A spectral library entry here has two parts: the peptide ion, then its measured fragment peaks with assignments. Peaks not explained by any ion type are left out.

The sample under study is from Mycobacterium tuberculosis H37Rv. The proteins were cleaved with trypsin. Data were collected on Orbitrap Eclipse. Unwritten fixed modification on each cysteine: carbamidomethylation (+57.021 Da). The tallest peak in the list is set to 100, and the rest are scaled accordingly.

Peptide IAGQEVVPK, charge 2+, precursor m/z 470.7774
129.102 31 y1-H2O
147.113 30 y1
157.133 67 a2
185.129 54 b2
244.166 100 y2
343.234 88 y3
756.429 79 y7
827.465 34 y8
Est. probability: 99%

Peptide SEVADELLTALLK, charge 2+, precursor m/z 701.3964
129.102 10 y1-H2O
143.118 10 internal-VA-CO
147.112 9 y1
157.133 10 internal-AL-CO
171.113 9 internal-VA
185.129 8 internal-AL
187.071 9 internal-AD
189.087 52 a2
217.082 100 b2
245.077 9 internal-DE
260.198 14 y2
316.152 29 b3
358.164 9 internal-DEL
373.282 12 y3
444.321 13 y4
545.369 22 y5
658.453 25 y6
771.537 17 y7
900.575 13 y8
1015.608 33 y9
1086.647 44 y10
1185.720 17 y11
1186.713 18 y11 M+1
Est. probability: 99%

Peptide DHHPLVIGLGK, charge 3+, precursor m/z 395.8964
110.071 31 immonium H
129.102 55 y1-H2O
130.086 25 y1-NH3
147.113 37 y1
186.124 21 y2-H2O
204.134 79 y2
253.094 45 b2
270.183 16 internal-VIG
317.220 22 y3
372.142 74 b3-H2O
374.241 77 y4
390.153 100 b3
487.326 43 y5
586.396 19 y6
600.292 35 b5
699.352 16 b6
Est. probability: 99%

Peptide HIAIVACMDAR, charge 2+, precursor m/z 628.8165
110.071 46 immonium H
175.119 57 y1
223.156 72 a2
246.157 36 y2
251.151 35 b2
304.178 19 b3-H2O
723.295 15 y6
822.367 18 y7
935.447 18 y8
1006.483 100 y9
1119.564 20 y10
Est. probability: 99%